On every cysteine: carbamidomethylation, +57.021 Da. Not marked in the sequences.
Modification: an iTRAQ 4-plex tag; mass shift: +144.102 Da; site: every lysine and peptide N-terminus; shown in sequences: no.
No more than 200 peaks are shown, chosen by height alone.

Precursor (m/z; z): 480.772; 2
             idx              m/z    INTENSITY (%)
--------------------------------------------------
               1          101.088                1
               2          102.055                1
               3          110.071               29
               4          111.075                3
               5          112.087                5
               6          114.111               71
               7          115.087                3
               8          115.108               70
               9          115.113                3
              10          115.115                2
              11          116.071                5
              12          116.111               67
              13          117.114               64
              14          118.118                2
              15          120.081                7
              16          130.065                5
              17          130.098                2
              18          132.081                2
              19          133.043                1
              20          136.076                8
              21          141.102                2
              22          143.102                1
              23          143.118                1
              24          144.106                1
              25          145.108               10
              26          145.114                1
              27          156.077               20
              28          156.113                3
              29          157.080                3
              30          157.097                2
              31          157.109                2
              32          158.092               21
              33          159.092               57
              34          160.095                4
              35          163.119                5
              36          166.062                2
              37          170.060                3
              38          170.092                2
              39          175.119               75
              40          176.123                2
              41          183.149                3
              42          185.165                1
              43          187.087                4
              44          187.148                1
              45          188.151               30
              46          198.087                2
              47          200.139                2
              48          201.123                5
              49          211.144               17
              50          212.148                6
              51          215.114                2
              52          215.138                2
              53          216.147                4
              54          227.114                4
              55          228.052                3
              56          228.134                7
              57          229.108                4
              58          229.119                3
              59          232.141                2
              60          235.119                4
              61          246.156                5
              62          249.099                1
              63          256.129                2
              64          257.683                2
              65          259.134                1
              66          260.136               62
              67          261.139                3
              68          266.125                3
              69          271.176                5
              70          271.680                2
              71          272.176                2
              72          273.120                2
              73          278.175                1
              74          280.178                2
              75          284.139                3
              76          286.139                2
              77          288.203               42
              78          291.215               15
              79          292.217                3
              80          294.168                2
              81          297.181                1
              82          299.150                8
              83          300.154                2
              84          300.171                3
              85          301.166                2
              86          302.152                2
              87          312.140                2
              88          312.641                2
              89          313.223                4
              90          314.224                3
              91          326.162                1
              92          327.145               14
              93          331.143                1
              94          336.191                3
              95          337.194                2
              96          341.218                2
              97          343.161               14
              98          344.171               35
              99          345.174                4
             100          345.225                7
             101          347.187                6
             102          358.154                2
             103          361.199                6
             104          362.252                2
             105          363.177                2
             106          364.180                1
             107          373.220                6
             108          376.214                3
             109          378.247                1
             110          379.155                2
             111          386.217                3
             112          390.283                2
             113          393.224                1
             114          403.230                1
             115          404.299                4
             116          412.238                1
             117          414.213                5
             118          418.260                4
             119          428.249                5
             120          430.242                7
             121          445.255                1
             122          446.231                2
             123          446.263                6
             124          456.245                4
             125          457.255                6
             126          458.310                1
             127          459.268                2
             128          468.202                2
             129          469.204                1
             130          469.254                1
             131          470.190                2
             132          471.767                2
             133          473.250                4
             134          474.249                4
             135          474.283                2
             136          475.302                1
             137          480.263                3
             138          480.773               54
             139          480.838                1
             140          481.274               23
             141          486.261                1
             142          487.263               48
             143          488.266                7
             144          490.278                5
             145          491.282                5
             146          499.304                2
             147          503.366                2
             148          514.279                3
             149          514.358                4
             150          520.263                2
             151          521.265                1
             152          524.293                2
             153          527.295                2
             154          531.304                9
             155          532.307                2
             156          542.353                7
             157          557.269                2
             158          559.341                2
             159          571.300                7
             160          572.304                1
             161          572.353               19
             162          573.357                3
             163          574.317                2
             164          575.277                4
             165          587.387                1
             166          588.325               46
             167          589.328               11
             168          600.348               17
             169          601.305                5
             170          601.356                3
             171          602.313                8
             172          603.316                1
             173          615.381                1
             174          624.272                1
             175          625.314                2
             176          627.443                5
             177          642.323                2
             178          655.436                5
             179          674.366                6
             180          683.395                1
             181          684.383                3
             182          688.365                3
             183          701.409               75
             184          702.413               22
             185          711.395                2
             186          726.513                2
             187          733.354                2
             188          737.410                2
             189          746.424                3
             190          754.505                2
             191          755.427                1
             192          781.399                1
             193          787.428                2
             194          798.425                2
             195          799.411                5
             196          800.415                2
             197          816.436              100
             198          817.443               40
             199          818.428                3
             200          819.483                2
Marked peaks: 175.119: y1; 361.199: y2; 474.283: y3; 531.304: y4; 588.325: y5; 701.409: y6; 260.136: b1; 373.220: b2; 430.242: b3; 487.263: b4; 600.348: b5; 157.109: y1-H2O; 158.092: y1-NH3; 344.171: y2-NH3; 457.255: y3-NH3; 514.279: y4-NH3; 571.300: y5-NH3; 684.383: y6-NH3; 469.254: b4-H2O; 232.141: a1; 345.225: a2; 459.268: a4; 572.353: a5; 471.767: p-H2O++; 480.773: p++; 228.134: internal-IGG; 272.176: internal-LW-CO; 300.171: internal-LW; 341.218: internal-IGGL; 414.213: internal-GGLW; 112.087: imm R-NH3; 159.092: imm W; 145.108: intact tag; 114.111: tag reporter; 115.108: tag reporter; 115.113: tag reporter; 115.115: tag reporter; 116.111: tag reporter; 117.114: tag reporter; 118.118: tag reporter isotope; 160.095: imm W isotope; 176.123: y1 isotope; 261.139: b1 isotope; 345.174: y2-NH3 isotope; 481.274: p++ isotope; 488.266: b4 isotope; 532.307: y4 isotope; 572.304: y5-NH3 isotope; 573.357: a5 isotope; 589.328: y5 isotope; 601.356: b5 isotope; 702.413: y6 isotope
Ranked matches:
  DIGGLWR, probable
  DLGGLWR, unlikely
Modifications: only the fixed ones | Elemental formula: C41[13C]3H69N12[15N]O11 | Intensity explained: 58% | Bonds covered: 6 of 6 | Neutral mass: 959.529 Da | Order taken from the database: none

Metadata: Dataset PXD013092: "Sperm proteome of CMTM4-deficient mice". The sample under study is from Mus musculus. Recorded for this sample: material: sperm; itraq mix: Cmtm4 knockout and wild type. The peptides come from proteins digested with trypsin. Tandem mass spectra were obtained on Q Exactive.